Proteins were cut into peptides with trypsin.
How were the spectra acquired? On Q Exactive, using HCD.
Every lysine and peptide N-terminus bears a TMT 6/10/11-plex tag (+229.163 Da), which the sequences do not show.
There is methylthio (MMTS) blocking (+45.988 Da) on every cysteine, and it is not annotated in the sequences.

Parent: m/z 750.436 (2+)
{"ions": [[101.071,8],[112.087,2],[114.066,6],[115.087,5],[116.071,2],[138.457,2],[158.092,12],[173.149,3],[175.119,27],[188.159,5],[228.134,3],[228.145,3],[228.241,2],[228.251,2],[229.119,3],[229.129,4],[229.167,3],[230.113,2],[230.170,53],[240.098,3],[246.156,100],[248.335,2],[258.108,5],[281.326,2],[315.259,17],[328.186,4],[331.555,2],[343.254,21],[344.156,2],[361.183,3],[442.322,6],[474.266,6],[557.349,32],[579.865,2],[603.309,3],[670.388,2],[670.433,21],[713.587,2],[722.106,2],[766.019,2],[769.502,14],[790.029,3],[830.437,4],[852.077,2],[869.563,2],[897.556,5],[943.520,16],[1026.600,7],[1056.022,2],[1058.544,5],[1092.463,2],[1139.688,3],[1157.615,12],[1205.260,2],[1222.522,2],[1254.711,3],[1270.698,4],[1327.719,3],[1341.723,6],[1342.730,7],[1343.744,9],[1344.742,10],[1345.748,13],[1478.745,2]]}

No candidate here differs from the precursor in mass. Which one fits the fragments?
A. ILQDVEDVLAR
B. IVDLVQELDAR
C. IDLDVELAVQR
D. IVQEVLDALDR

B
b and y ions with a match: 5 for A, 18 for B, 3 for C and 7 for D.

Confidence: high, 99%
Explained peaks: 175.119: y_1; 246.156: y_2; 361.183: y_3; 474.266: y_4; 603.309: y_5; 830.437: y_7; 943.520: y_8; 1058.544: y_9; 1157.615: y_10; 343.254: b_1; 442.322: b_2; 557.349: b_3; 670.433: b_4; 769.502: b_5; 897.556: b_6; 1026.600: b_7; 1139.688: b_8; 1254.711: b_9; 158.092: y_1-NH3; 228.145: y_2-H2O; 229.129: y_2-NH3; 344.156: y_3-NH3; 315.259: a_1; 869.563: a_6; 228.134: internal-VQ; 229.119: internal-DL; 230.113: internal-QE-CO; 240.098: internal-QE-H2O; 258.108: internal-QE; 328.186: internal-VDL; 101.071: imm(Q); 112.087: imm(R-NH3); 230.170: tag ion